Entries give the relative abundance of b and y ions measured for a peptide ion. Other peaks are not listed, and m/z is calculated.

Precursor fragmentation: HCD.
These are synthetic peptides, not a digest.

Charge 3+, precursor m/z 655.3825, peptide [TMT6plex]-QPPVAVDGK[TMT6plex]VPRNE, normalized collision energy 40
148.060 5 y1
358.229 100 b1
455.282 5 b2
486.295 2 y6(2+)
514.806 70 y7(2+)
572.320 4 y8(2+)
614.326 4 y5
621.854 3 y9(2+)
651.403 8 b4
657.372 10 y10(2+)
675.911 11 b9(2+)
706.907 5 y11(2+)
722.440 9 b5
725.445 7 b10(2+)
755.433 28 y12(2+)
803.959 59 y13(2+)
936.535 7 b7
1028.605 12 y7
1143.632 5 y8
1242.700 3 y9
1313.737 3 y10
1509.859 2 y12

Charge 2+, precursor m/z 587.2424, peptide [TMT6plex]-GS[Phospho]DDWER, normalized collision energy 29
175.119 100 y1
304.162 9 y2
454.190 10 b2
490.241 95 y3
569.217 30 b3
605.268 42 y4
684.244 55 b4
720.295 16 y5
870.323 14 b5
999.366 17 b6

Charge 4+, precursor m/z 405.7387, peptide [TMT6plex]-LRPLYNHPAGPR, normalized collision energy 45
175.119 38 y1
249.145 5 y5(2+)
250.181 6 b2(2+)
272.172 7 y2
298.708 3 b3(2+)
329.193 36 y3
343.254 19 b1
355.250 6 b4(2+)
400.230 100 y4
436.781 5 b5(2+)
493.803 11 b6(2+)
497.283 32 y5
499.355 5 b2
596.408 2 b3
709.492 3 b4
872.556 3 b5
986.598 5 b6

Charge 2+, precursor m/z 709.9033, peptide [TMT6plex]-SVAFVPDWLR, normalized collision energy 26
175.119 23 y1
288.203 2 y2
317.202 16 b1
416.271 17 b2
474.282 100 y3
487.308 16 b3
634.376 21 b4
686.362 16 y5
733.445 49 b5
785.430 6 y6
932.499 9 y7
945.524 62 b7
1003.536 13 y8
1102.604 8 y9
1131.604 5 b8
1244.688 6 b9

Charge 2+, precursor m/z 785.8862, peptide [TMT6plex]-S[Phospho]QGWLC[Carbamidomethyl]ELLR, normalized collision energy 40
175.119 100 y1
288.203 16 y2
397.169 21 b1
401.287 39 y3
530.330 8 y4
582.249 4 b3
690.360 17 y5
768.328 13 b4
803.444 17 y6
881.412 10 b5
989.524 9 y7
1046.545 23 y8
1170.485 5 b7
1174.604 12 y9

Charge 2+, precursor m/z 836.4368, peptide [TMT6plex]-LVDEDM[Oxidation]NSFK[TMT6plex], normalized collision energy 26
343.254 59 b1
376.276 39 y1
442.323 41 b2
523.344 18 y2
557.350 100 b3
610.376 15 y3
665.313 1 y9(2+)
686.392 18 b4
724.419 13 y4
801.419 80 b5
871.455 34 y5
948.455 5 b6
986.481 10 y6
1062.497 5 b7
1115.524 36 y7
1149.530 7 b8
1230.551 19 y8
1296.598 8 b9
1329.619 21 y9

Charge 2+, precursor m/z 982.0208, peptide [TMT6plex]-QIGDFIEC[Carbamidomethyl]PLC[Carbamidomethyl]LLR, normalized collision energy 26
175.119 23 y1
288.203 3 y2
358.229 54 b1
401.287 4 y3
471.313 40 b2
528.334 9 b3
561.318 5 y4
643.361 100 b4
771.455 17 y6
790.430 20 b5
803.410 3 y13(2+)
903.514 22 b6
931.485 38 y7
1032.556 44 b7
1060.528 19 y8
1173.612 13 y9
1192.587 20 b8
1320.680 79 y10
1402.724 8 b10
1435.707 8 y11
1492.729 39 y12
1605.813 29 y13
1675.839 3 b12

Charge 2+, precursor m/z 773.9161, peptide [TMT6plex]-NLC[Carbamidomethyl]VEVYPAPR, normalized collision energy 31
175.119 14 y1
272.172 18 y2
343.209 5 y3
344.213 52 b1
440.262 37 y4
457.297 31 b2
603.325 27 y5
617.328 36 b3
702.393 60 y6
716.396 31 b4
831.436 33 y7
845.439 95 b5
930.504 34 y8
944.507 92 b6
1090.535 75 y9
1107.571 100 b7
1203.619 57 y10
1204.623 17 b8
1275.661 32 b9

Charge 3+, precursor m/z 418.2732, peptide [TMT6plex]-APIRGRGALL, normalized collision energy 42
132.102 31 y1
245.186 5 y2
301.207 100 b1
334.226 9 b4(2+)
362.737 2 b5(2+)
398.260 8 b2
428.280 2 y8(2+)
440.788 1 b6(2+)
469.298 5 b7(2+)
476.806 8 y9(2+)
504.817 2 b8(2+)
511.344 10 b3
529.346 1 y5
586.367 8 y6
724.467 2 b5

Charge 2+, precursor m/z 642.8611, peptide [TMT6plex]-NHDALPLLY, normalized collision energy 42
182.081 6 y1
295.165 6 y2
334.172 100 b4(2+)
344.213 10 b1
390.714 19 b5(2+)
439.240 3 b6(2+)
481.272 8 b2
596.299 50 b3
667.336 47 b4
780.420 36 b5
877.473 2 b6
990.557 1 b7